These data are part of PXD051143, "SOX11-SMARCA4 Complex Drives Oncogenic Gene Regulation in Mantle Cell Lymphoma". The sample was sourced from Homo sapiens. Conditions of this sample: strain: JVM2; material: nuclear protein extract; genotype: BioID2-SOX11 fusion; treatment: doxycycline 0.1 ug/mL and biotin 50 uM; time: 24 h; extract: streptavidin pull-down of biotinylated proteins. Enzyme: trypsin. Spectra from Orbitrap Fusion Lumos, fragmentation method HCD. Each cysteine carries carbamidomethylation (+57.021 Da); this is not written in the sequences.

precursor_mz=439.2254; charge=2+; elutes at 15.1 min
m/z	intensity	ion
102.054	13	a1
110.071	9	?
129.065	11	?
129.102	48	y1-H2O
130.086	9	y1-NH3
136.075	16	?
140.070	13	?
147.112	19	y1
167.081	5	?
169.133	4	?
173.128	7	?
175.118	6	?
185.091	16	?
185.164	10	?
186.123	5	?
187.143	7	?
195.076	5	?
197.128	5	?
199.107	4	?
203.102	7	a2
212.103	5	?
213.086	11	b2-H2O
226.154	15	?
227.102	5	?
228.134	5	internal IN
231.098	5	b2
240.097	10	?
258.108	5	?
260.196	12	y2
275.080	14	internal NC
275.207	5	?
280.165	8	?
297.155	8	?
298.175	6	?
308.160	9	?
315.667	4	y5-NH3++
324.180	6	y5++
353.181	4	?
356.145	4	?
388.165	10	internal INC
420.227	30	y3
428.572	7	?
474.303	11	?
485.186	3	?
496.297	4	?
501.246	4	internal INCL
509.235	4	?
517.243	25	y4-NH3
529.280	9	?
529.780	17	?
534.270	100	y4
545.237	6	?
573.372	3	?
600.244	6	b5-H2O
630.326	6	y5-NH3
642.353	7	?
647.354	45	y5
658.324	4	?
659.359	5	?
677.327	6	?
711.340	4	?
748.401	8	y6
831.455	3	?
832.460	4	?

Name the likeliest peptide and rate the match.
1. ETINCLK (firm, 99%)

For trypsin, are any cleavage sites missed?
Missed sites: 0.

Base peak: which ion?
The signal at m/z 534.270 is annotated y4: the last 4 residues (NCLK), charge 1+.

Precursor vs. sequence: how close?
From the calculated m/z, 439.2260, an error of -1.4 ppm follows.

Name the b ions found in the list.
b2.